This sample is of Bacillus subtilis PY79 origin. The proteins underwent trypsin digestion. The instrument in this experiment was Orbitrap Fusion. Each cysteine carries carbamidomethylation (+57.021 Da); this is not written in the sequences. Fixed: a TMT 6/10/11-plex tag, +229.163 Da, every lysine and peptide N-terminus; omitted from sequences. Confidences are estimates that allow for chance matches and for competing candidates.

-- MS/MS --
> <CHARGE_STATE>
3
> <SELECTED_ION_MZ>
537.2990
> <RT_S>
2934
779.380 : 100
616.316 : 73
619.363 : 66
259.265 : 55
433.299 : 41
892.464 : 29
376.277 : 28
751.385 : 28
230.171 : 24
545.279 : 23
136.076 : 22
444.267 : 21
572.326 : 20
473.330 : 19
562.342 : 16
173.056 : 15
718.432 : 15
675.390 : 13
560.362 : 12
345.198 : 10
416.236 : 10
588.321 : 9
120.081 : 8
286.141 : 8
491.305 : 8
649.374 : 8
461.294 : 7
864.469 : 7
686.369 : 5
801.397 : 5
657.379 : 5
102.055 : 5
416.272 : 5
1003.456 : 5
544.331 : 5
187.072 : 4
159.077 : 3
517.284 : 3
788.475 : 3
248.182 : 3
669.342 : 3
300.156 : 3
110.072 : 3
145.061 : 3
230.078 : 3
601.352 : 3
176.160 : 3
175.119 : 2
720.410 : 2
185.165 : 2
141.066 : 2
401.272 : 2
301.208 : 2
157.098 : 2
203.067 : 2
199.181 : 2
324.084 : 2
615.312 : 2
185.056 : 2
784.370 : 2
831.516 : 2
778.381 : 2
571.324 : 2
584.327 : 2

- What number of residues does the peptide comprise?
  A total of 11 residues.

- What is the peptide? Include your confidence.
  ADEAYLVGEGK
How sure: 0.99

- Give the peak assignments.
  m/z 376.28: y1
m/z 433.30: y2
m/z 562.34: y3
m/z 619.36: y4
m/z 718.43: y5
m/z 831.52: y6
m/z 301.21: b1
m/z 416.24: b2
m/z 545.28: b3
m/z 616.32: b4
m/z 779.38: b5
m/z 892.46: b6
m/z 416.27: y2-NH3
m/z 544.33: y3-H2O
m/z 601.35: y4-H2O
m/z 517.28: a3
m/z 588.32: a4
m/z 751.39: a5
m/z 864.47: a6
m/z 157.10: int. VG
m/z 159.08: int. GE-CO
m/z 187.07: int. GE
m/z 286.14: int. VGE
m/z 102.06: imm. E
m/z 136.08: imm. Y
m/z 230.17: tag ion

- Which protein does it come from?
  Pyruvate carboxylase (pyc, Q9KWU4), residues 49 to 59.

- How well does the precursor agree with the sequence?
  m/z calculated: 537.2994. Resulting error: -0.8 ppm.

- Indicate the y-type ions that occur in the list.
  y1, y2, y3, y4, y5 and y6.